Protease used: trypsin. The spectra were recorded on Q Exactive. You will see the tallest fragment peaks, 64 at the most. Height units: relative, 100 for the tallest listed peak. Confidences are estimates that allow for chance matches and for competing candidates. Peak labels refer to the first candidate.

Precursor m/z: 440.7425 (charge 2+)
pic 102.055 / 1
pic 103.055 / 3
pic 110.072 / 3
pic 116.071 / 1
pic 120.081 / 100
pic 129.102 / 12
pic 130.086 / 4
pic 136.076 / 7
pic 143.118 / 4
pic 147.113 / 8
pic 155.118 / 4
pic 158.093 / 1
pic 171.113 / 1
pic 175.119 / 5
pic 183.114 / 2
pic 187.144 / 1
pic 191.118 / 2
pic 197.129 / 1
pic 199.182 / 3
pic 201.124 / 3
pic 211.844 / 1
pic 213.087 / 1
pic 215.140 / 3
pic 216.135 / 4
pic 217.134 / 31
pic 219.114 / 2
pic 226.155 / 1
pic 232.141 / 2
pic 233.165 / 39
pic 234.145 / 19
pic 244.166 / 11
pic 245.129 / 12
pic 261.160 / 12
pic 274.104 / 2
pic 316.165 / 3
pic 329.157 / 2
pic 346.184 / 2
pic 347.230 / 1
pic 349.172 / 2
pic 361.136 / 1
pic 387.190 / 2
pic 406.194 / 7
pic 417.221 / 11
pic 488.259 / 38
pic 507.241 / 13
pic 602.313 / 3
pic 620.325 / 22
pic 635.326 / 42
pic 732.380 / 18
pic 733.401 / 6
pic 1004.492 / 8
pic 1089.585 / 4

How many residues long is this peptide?
It contains 8 residues.

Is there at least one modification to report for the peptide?
No modification to report.

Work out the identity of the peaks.
y1 = 147.11; y2 = 234.15; y3 = 349.17; y4 = 406.19; y5 = 507.24; y6 = 620.33; b2 = 261.16; y1-H2O = 129.10; y1-NH3 = 130.09; y2-H2O = 216.14; y6-H2O = 602.31; a2 = 233.17; internal-LT-CO = 187.14; internal-LT-H2O = 197.13; internal-LT = 215.14; internal-TGD = 274.10; internal-TGDS = 361.14; internal-LTGD = 387.19; imm F = 120.08

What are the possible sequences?
FLLTGDSK
How sure: 99%

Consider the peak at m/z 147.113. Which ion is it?
m/z 147.113 is identified as y1, representing the last residue (K), charge 1+.